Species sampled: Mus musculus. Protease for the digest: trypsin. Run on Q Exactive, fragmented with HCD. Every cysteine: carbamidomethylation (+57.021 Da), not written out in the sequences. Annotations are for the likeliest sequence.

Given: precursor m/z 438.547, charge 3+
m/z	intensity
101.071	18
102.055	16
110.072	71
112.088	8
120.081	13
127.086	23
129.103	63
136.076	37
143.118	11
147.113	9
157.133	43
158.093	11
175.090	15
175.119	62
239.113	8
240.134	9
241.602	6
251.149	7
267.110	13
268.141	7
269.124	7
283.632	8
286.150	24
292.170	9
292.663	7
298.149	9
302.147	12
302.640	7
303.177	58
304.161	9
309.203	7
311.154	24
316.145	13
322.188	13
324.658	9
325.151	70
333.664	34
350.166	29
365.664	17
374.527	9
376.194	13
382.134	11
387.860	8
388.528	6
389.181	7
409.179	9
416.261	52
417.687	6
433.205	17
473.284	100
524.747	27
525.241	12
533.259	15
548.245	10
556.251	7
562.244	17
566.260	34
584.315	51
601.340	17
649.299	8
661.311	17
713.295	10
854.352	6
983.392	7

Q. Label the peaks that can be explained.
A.
| m/z | ion |
|---|---|
| 175.119 | y1 +R |
| 303.177 | y2 +Q |
| 416.261 | y3 +L |
| 473.284 | y4 +G |
| 601.340 | y5 +Q |
| 322.188 | b3 +ALH |
| 566.260 | b5 +ED |
| 283.632 | b5 2+ |
| 713.295 | b6 +M(+15.99) |
| 158.093 | y1-NH3 |
| 286.150 | y2-NH3 |
| 584.315 | y5-NH3 |
| 292.663 | y5-NH3 2+ |
| 556.251 | y9-H2O 2+ |
| 548.245 | b5-H2O |
| 649.299 | b6-CH4SO |
| 157.133 | a2 |
| 239.113 | HE-CO internal |
| 251.149 | LH internal |
| 267.110 | HE internal |
| 382.134 | HED internal |
| 101.071 | imm. Q |
| 102.055 | imm. E |
| 110.072 | imm. H |
| 112.088 | imm. R-NH3 |

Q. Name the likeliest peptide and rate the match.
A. ALHEDM(+15.99)QGLQR
ID confidence: 99%

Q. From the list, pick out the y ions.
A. y1, y2, y3, y4 and y5.

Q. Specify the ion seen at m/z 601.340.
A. m/z 601.340 is identified as y5, representing the last 5 residues (QGLQR), charge 1+.

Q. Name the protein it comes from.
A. Smoothelin-like protein 2 (Smtnl2, Q8CI12), residues 30 to 40.

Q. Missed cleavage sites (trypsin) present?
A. There are none.